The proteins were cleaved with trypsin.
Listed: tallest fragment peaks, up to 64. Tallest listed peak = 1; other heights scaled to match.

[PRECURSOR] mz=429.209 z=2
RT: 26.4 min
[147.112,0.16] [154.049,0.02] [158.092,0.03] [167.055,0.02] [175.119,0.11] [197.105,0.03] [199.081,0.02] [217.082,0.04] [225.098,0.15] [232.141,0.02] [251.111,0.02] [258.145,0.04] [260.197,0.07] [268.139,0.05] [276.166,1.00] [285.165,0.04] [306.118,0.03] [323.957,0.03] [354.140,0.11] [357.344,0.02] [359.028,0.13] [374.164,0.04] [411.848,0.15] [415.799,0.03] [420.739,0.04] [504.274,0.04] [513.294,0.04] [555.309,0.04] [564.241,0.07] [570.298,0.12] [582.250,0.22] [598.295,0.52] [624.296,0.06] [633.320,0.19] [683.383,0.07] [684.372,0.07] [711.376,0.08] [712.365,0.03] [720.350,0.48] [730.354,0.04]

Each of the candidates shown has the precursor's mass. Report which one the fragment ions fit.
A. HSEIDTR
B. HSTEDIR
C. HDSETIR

A, sequence HSEIDTR. Matching the b and y ions to the spectrum gives 8 for A, 4 for B and 2 for C.

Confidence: 99%
Fragment annotation:
* 158.092 = y1-NH3
* 175.119 = y1
* 197.105 = a2
* 217.082 = int SE
* 225.098 = b2
* 276.166 = y2
* 354.140 = b3
* 374.164 = y3-NH3
* 504.274 = y4
* 564.241 = b5-H2O
* 582.250 = b5
* 633.320 = y5
* 720.350 = y6